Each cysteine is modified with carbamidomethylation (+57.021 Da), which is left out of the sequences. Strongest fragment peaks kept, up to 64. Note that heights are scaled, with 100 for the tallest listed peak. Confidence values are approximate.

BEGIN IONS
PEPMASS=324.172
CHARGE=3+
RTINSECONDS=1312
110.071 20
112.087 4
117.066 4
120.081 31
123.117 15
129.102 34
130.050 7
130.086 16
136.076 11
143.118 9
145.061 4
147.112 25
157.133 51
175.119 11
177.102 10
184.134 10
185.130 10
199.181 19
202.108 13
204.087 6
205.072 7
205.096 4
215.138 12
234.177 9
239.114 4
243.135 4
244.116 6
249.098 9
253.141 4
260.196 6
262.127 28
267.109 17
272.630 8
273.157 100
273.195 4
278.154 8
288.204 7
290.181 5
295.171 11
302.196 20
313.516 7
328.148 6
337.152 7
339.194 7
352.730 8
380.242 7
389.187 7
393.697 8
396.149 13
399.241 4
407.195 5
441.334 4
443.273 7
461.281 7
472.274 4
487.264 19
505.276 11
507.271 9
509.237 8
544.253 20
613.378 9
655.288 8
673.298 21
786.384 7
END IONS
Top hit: ALIEHEMK, very high, 99%
Mods: none
Formula: C42H71N11O13S
Bonds covered: 6 of 7
Precursor neutral mass: 969.494 Da
Peak annotations:
a2: 157.133
y1-H2O: 129.102
y1: 147.112
y5: 673.298
y4: 544.253
imm(H): 110.071
y1-NH3: 130.086
internal EHE: 396.149
b2: 185.130
y6²⁺: 393.697
y4²⁺: 272.630
y2: 278.154
internal IEHE: 509.237
y5-H2O: 655.288
y6: 786.384
y3-H2O: 389.187
y5²⁺: 337.152
y5-H2O²⁺: 328.148
y3: 407.195

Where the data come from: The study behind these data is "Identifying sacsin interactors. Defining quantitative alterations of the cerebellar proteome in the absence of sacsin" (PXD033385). Species in the dataset: Homo sapiens and Mus musculus. The sample: strain: C57BL/6; material: cerebellum; genotype: Sacs knockout; extract: whole tissue lysate (8 M urea); method: Orbitrap Exploris 480. The protein sample was treated with trypsin for digestion. Ion dissociation was performed by HCD.